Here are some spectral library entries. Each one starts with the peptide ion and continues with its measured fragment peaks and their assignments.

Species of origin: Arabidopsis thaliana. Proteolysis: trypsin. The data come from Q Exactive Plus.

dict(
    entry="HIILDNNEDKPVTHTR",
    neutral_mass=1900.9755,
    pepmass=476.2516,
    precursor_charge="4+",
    Mz=[136.08,147.11,157.10,169.13,171.15,175.12,183.15,185.16,197.13,199.18,205.10,207.11,211.14,217.14,223.11,223.15,226.12,229.12,233.09,235.11,239.09,245.13,251.15,265.12,276.17,288.20,295.10,345.66,346.22,350.70,355.70,364.23,369.12,413.22,418.25,420.19,451.23,466.75,483.29,490.26,514.27,517.31,531.29,532.77,547.29,580.27,592.35,603.35,613.34,614.80,631.80,646.35,650.37,656.83,691.31,700.40,706.38,707.38,708.33,710.40,717.39,739.31,839.37,925.52],
    rel_int=[294,171,270,460,126,379,118,120,86,120,220,326,100,530,464,375,92,91,91,129,102,108,341,121,94,83,142,131,175,402,230,310,115,116,132,89,108,106,87,188,279,93,90,88,359,223,163,157,104,101,94,94,228,90,140,526,87,84,999,511,286,116,488,97],
    ann=["","","","","","y1","","","","","","y3^2","","","","a2","","","","","","","b2","","y2","","","","b3-18","","y6^2","b3","","y3","","","","","","","y4","","","y9-18^2","","","b5","","y5","","","","","","","","b6","","","y6","","","",""]
)
How sure: confident, 99%

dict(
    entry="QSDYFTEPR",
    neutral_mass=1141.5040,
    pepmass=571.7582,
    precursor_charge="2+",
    Mz=[84.05,84.08,86.10,101.07,110.07,117.07,120.08,129.07,129.10,130.07,130.09,132.08,136.08,145.06,147.11,157.13,159.09,162.09,173.13,175.12,185.09,186.09,187.09,198.09,225.10,255.15,257.09,260.14,260.20,272.17,273.12,283.14,288.13,305.13,311.14,312.14,313.12,323.15,410.18,449.17,463.21,472.21,481.22,502.26,514.30,562.75,564.25,582.26,595.26,647.29,648.29,649.33,665.30,667.30,683.31,753.34,809.36,810.35,812.39,827.37,836.36,851.38,927.43,1014.45],
    rel_int=[181,67,260,225,155,72,71,141,110,779,43,71,400,336,76,45,999,100,43,60,42,199,147,44,40,51,41,87,123,345,159,66,57,54,91,113,42,90,66,65,56,41,103,198,121,138,57,67,42,105,41,194,147,45,110,50,77,56,81,43,48,62,93,43],
    ann=["imm E-18","","","a1","","","imm F","","","","","","imm Y","","","","","","","y1","","","","b2-18","","y2-17","","","","y2","","","","","","","b3-18","","","","","","","y4","","parent-18^2","","","","","","y5","","","","","","","y6","","","","y7","y8"]
)
How sure: confident, 99%